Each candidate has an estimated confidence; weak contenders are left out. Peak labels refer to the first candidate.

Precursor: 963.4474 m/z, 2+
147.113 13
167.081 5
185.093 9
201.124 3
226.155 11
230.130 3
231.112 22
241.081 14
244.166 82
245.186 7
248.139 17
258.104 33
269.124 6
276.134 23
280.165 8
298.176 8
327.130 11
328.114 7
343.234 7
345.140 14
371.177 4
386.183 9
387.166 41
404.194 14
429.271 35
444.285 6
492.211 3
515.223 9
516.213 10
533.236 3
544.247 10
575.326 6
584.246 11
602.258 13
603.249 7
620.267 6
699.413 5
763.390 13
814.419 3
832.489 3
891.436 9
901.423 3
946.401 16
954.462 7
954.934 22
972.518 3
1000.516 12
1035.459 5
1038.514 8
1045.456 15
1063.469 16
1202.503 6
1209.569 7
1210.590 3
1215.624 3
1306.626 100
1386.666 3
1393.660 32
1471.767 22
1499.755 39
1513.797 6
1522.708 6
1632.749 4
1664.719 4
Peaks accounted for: 147.113 [y1 +K], 244.166 [y2 +P], 343.234 [y3 +V], 444.285 [y4 +T], 575.326 [y5 +M], 763.390 [y7 +GM], 891.436 [y8 +Q], 1038.514 [y9 +F], 1209.569 [y11 +GN], 1306.626 [y12 +P], 1393.660 [y13 +S], 1522.708 [y14 +E], 276.134 [b2 +QF], 404.194 [b3 +Q], 533.236 [b4 +E], 620.267 [b5 +S], 1035.459 [b9], 226.155 [y2-H2O], 1632.749 [y15-H2O], 386.183 [b3-H2O], 387.166 [b3-NH3], 515.223 [b4-H2O], 516.213 [b4-NH3], 602.258 [b5-H2O], 603.249 [b5-NH3], 1664.719 [b15-H2O], 248.139 [a2], 954.934 [precursor-NH3^2], 167.081 [internal-SP-H2O], 185.093 [internal-SP], 201.124 [internal-TV], 269.124 [internal-PGN], 280.165 [internal-TVP-H2O], 298.176 [internal-TVP], 327.130 [internal-QES-H2O], 345.140 [internal-QES], 492.211 [internal-FQES]
Likeliest peptide: QFQESPGNFQGMMTVPK, almost certain, 99%
Mods: none; Precursor mass error: -0.5 ppm; Share of listed intensity explained: 64%

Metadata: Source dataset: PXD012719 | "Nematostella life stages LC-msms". Origin (species): Nematostella vectensis. Proteolysis: trypsin. Run on Q Exactive. The peak lists were processed by MaxQuant, which moves fragments of known charge to their 1+ m/z.